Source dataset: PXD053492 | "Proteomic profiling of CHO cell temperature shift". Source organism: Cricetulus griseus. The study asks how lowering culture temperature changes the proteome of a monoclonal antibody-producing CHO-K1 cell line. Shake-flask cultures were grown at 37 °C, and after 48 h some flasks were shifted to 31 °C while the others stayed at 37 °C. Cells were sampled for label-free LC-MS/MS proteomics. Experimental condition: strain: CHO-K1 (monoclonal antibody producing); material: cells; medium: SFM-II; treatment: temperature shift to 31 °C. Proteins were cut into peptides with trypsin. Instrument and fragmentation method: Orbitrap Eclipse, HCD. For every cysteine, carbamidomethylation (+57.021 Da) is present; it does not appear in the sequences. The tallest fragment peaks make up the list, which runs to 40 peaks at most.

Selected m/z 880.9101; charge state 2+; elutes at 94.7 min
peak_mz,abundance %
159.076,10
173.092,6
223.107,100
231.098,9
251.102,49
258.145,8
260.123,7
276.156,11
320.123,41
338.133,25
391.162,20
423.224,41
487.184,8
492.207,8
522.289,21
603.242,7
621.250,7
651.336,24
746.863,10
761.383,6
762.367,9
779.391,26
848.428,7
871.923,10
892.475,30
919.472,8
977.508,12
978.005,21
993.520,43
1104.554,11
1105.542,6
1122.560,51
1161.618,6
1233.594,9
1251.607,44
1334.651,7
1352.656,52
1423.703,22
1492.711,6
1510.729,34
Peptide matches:
#1 SYSATEETLQEVFEK, probability 0.99
Modified residues: none | Molecular formula: C77H117N17O30 | Error: -5.4 ppm | Share of listed intensity explained: 90% | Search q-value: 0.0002 | From protein: Nucleolin (Ncl, A0A8C2QPD9) | Protein positions: 495-509 | Specificity: one end was not made by the enzyme
Matched peaks:
y2	276.156
y3	423.224
y4	522.289
y5	651.336
y6	779.391
y7	892.475
y8	993.520
y9	1122.560
y10	1251.607
y11	1352.656
y12	1423.703
y13	1510.729
b2	251.102
b3	338.133
y2-H2O	258.145
y6-H2O	761.383
y6-NH3	762.367
y9-H2O	1104.554
y9-NH3	1105.542
y10-H2O	1233.594
y11-H2O	1334.651
y13-H2O	1492.711
y13-H2O^2	746.863
b3-H2O	320.123
b4-H2O	391.162
b5-H2O	492.207
b6-H2O	621.250
a2	223.107
internal-SA	159.076
internal-AT	173.092
internal-TE	231.098
internal-SAT	260.123